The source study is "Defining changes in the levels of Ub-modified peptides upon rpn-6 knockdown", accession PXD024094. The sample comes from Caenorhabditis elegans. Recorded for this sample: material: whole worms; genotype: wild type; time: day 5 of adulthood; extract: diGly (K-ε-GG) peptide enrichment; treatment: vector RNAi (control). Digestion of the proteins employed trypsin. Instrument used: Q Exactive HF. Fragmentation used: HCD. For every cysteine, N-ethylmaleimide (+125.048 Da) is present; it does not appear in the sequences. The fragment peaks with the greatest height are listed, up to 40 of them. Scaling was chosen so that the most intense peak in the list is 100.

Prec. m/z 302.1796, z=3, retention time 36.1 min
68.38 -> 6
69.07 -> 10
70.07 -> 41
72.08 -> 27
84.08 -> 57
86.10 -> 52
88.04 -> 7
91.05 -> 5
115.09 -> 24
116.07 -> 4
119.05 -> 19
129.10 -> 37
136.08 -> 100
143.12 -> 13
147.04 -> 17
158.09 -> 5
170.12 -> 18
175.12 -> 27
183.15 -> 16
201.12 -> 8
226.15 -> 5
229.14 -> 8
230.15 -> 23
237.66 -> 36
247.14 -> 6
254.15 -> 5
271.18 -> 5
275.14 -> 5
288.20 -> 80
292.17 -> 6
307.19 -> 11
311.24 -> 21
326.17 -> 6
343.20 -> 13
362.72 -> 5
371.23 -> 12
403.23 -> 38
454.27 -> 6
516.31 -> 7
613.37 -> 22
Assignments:
175.12: y1 +R
288.20: y2 +L
403.23: y3 +D
516.31: y4 +I
613.37: y5 +P
307.19: y5++
371.23: y6++ +K
292.17: b2 +YK
158.09: y1-NH3
271.18: y2-NH3
362.72: y6-NH3++
275.14: b2-NH3
226.15: internal KP
326.17: internal PID
454.27: internal KPID
70.07: imm(P)
84.08: imm(K-NH3)
86.10: imm(L/I)
88.04: imm(D)
136.08: imm(Y)
Suggested sequence: YKPIDLR
Confidence: about even
Not ruled out: YKPLDLR [about even]
Observed mass: 903.517 Da